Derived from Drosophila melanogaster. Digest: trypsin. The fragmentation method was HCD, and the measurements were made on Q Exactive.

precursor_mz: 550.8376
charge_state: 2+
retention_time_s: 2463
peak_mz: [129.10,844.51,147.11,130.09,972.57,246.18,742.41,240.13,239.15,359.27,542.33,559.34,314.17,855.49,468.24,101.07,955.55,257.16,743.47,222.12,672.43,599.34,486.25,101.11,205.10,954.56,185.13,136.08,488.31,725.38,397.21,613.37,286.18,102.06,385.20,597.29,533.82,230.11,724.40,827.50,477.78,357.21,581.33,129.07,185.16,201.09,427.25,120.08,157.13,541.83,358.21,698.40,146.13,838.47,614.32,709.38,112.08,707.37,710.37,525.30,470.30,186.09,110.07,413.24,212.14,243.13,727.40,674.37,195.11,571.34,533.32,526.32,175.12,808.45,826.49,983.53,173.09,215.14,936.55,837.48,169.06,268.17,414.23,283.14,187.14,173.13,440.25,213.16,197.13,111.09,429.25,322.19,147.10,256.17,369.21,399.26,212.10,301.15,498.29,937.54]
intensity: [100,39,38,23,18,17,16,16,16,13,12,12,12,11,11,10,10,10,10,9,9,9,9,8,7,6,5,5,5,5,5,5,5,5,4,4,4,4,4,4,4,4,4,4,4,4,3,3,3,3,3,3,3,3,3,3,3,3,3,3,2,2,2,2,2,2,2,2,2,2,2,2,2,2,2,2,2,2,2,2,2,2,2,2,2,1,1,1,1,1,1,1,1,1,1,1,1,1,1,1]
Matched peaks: 147.11 y(1) +K; 246.18 y(2) +V; 359.27 y(3) +L; 488.31 y(4) +E; 215.14 b(2) +LT; 286.18 b(3) +A; 357.21 b(4) +A; 613.37 b(6) +QK; 742.41 b(7) +E; 855.49 b(8) +L; 954.56 b(9) +V; 477.78 b(9)^2; 129.10 y(1)-H2O; 130.09 y(1)-NH3; 470.30 y(4)-H2O; 197.13 b(2)-H2O; 268.17 b(3)-H2O; 468.24 b(5)-NH3; 724.40 b(7)-H2O; 725.38 b(7)-NH3; 837.48 b(8)-H2O; 838.47 b(8)-NH3; 936.55 b(9)-H2O; 937.54 b(9)-NH3; 187.14 a(2); 827.50 a(8); 541.83 p-H2O^2; 542.33 p-NH3^2; 101.07 immonium Q; 101.11 immonium K; 102.06 immonium E
Peptide candidates:
#1 LTAAQKELVK (confidence 65%)
#2 LTAAQKEVLK (confidence 10%)
#3 another sequence or form (confidence 25%)
The order of two neighbouring residues is in doubt.